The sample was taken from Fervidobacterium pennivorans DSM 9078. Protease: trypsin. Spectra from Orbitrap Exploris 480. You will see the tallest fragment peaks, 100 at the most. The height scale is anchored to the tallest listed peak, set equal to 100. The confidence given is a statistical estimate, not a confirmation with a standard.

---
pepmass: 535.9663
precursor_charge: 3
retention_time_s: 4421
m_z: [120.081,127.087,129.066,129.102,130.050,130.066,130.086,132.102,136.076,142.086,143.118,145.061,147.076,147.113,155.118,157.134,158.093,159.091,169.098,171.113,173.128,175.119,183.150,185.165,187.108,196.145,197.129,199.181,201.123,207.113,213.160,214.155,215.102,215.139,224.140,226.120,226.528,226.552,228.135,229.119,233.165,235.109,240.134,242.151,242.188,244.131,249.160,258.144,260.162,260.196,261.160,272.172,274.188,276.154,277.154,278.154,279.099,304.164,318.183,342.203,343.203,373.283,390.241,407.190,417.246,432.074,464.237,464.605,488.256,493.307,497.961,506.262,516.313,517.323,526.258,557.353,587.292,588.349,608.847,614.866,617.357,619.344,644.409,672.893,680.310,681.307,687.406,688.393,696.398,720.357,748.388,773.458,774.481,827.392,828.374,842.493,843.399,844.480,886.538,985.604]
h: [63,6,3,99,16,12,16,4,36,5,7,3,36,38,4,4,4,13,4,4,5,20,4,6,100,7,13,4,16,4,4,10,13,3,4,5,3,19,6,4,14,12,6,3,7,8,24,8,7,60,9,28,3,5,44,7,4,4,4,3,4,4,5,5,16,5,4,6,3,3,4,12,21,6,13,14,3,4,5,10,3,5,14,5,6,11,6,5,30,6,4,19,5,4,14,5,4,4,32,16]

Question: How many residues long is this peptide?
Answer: Number of residues: 13.

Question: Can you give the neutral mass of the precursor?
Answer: 1604.877 Da. Working: subtract the proton mass 1.00728 from the m/z, then multiply by 3.

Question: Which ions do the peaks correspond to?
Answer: y1 +R (175.119), y2 +E (304.164), y3 +L (417.246), y4 +V (516.313), y5 +K (644.409), y6 +E (773.458), y7 +I (886.538), y8 +V (985.604), y8^2+ (493.307), y9^2+ +K (557.353), y10^2+ +D (614.866), y11^2+ +Y (696.398), y11^3+ (464.605), b2 +DV (215.102), b6 (720.357), y1-17 (158.093), a2 (187.108), VIE internal (342.203), YDK internal (407.190), VYDK internal (506.262), Y immonium (136.076)

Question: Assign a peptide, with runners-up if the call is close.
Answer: DVYDKVIEKVLER (0.99)